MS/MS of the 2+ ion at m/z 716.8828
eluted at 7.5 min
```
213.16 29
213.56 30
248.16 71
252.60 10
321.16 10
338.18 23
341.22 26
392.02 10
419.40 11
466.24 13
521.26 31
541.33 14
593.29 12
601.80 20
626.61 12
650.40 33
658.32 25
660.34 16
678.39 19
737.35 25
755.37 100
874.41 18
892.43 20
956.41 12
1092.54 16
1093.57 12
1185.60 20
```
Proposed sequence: IVQK(lac)HPHTGDTK 90%
Mass error: +2.8 ppm
Intensity explained: 81%
Source protein: Death-associated protein 1 (DAP, P51397)
Location: 26-37
Protein's organism: Homo sapiens
Observed mass: 1431.751 Da
Fragment annotation:
  755.37 y_7
  248.16 y_2
  650.40 a_5
  521.26 y_5
  213.16 b_2
  341.22 b_3
  658.32 y_6
  737.35 y_7-H2O
  338.18 int(K(lac)H)
  892.43 y_8
  1185.60 b_10
  601.80 y_10-H2O^2
  678.39 b_5
  874.41 y_8-H2O
  660.34 y_11^2
  1092.54 y_9
  541.33 b_4
  466.24 int(QK(lac)H)

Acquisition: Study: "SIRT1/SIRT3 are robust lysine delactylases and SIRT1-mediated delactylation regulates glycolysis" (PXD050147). Organism of origin: Homo sapiens. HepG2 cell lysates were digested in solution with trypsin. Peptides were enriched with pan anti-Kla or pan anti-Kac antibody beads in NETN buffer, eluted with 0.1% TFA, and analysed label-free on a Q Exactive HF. Conditions of this sample: strain: HepG2; material: cells; health: hepatoblastoma; genotype: wild type; extract: lysine lactylation peptide enrichment (pan anti-Kla). Protein cleavage by trypsin. Spectra were acquired by HCD fragmentation; the instrument was Q Exactive HF.